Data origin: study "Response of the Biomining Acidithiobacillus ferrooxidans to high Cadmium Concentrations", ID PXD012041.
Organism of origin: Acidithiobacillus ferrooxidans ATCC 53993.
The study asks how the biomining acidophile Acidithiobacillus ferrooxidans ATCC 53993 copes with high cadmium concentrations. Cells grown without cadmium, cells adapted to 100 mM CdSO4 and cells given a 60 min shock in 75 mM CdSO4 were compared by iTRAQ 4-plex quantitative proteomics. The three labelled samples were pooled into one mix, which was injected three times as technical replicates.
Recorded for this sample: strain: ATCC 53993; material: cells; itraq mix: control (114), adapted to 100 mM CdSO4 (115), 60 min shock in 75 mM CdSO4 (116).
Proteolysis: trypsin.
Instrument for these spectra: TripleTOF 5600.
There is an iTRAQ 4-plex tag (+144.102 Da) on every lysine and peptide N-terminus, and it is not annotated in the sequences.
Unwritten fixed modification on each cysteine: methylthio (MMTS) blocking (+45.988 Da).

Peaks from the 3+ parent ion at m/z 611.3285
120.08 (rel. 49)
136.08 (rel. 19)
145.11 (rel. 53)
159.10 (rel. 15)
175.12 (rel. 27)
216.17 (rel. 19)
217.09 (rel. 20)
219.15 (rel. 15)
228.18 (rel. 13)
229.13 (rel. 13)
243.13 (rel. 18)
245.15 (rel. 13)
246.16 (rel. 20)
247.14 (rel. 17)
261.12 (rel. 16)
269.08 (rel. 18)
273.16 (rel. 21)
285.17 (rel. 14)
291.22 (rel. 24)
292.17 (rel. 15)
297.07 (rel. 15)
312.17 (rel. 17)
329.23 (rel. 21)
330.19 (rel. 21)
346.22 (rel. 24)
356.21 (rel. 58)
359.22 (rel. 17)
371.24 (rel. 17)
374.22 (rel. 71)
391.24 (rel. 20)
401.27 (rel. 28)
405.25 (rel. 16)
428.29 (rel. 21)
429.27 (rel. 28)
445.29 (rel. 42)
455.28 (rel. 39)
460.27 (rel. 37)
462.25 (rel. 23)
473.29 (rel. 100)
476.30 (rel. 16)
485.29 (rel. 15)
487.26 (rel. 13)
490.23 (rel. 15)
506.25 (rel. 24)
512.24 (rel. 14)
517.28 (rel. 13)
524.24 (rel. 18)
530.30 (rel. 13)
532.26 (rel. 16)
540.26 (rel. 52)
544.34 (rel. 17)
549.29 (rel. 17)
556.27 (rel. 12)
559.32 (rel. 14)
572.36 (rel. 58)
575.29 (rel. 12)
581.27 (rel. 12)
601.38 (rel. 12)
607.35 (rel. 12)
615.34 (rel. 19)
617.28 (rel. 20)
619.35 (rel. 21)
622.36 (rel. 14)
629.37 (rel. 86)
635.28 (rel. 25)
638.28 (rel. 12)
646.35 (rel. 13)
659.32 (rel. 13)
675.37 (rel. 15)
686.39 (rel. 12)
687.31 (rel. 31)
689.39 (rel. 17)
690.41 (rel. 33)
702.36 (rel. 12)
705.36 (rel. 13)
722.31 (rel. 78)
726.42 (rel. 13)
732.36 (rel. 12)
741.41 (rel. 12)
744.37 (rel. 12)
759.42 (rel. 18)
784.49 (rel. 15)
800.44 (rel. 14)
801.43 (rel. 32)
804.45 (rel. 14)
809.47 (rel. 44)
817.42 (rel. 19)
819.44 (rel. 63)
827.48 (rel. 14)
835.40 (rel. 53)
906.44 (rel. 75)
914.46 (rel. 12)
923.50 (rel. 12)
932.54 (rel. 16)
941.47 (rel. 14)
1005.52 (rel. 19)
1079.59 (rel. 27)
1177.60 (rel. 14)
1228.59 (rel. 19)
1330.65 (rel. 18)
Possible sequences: {"GATVVGPTVALSEMEAR": 0.99}
Elemental formula: C75[13C]3H134N21[15N]O26S
Monoisotopic mass: 1830.9631 Da
Mass error: +0.3 ppm
Matched intensity: 36%
Cleavages seen: 12 of 16
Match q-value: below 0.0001
Protein's organism: Acidithiobacillus ferrooxidans
Neutral mass: 1830.964 Da
Fragment assignments: 473.29 = b4; 629.37 = b6; 722.31 = y6; 906.44 = y8; 374.22 = b3; 356.21 = b3-H2O; 572.36 = b5; 835.40 = y7; 809.47 = b8-H2O; 445.29 = a4; 455.28 = b4-H2O; 175.12 = y1; 635.28 = y5; 346.22 = a3; 617.28 = y5-H2O; 246.16 = y2; 827.48 = b8; 229.13 = y2-NH3; 726.42 = b7; 601.38 = a6